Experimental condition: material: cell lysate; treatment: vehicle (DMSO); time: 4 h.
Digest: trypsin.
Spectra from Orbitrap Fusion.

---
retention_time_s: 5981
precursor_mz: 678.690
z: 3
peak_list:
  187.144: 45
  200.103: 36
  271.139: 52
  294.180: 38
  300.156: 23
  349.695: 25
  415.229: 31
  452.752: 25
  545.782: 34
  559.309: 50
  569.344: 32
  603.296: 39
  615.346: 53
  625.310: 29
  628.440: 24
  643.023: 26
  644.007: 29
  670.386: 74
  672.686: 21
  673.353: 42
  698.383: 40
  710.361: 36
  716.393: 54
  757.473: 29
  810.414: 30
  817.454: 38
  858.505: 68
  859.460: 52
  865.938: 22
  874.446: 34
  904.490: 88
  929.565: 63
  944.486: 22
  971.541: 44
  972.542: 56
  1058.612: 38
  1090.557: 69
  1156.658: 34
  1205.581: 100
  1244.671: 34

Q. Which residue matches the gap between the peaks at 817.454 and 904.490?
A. The two peaks differ by 87.036; this matches serine (S), residue mass 87.032.

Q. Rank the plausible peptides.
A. TGKQTVTIDGESFTFKFK
Assignment confidence: 99%

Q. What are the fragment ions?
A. y10 1205.581 | y7 904.490 | y5 670.386 | y9 1090.557 | b7 716.393 | b6 615.346 | b7-H2O 698.383 | y10++ 603.296 | y2 294.180 | y6 817.454 | y12++ 710.361 | y15++ 874.446 | y9++ 545.782 | y4 569.344 | b4 415.229 | y14++ 810.414 | y7++ 452.752 | b7-H2O++ 349.695 | y15-NH3++ 865.938 | precursor-H2O+++ 672.686

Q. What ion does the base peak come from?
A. That's y10 at m/z 1205.581, in other words the last 10 residues (DGESFTFKFK), charge 1+.